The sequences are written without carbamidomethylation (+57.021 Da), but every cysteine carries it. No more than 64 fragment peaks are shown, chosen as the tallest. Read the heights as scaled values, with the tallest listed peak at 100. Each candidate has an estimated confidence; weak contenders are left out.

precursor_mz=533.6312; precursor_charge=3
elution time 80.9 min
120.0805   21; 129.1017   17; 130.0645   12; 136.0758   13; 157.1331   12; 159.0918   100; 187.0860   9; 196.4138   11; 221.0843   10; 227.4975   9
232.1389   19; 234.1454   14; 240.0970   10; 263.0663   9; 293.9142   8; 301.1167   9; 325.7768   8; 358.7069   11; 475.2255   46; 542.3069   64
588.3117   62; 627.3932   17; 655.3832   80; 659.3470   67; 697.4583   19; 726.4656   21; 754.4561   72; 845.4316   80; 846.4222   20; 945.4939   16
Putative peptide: RGQSLIVWAINEGR
Est. probability: 0.99
Modifications: none | Chemical formula: C70H115N23O20 | Precursor mass error: +1.8 ppm | Intensity explained: 73% | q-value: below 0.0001 | Species: Bacillus subtilis
Matched peaks: 159.0918 -> imm. W; 655.3832 -> b6; 845.4316 -> y7; 754.4561 -> b7; 659.3470 -> y6; 542.3069 -> b5; 588.3117 -> y5; 475.2255 -> y4; 726.4656 -> a7; 232.1389 -> y2; 627.3932 -> a6; 301.1167 -> NEG internal

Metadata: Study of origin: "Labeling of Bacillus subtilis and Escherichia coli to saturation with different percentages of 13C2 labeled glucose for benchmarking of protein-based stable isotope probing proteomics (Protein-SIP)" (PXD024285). The study's record names Escherichia coli and Bacillus subtilis subsp. subtilis 6051-HGW. Recorded for this sample: strain: ATCC 6051; material: cells; medium: Bacillus minimal medium with glucose; treatment: glucose-2-13C labeling; dose: 0% 13C2 glucose (natural abundance). For digestion, trypsin was used. These are HCD spectra acquired on Q Exactive Plus.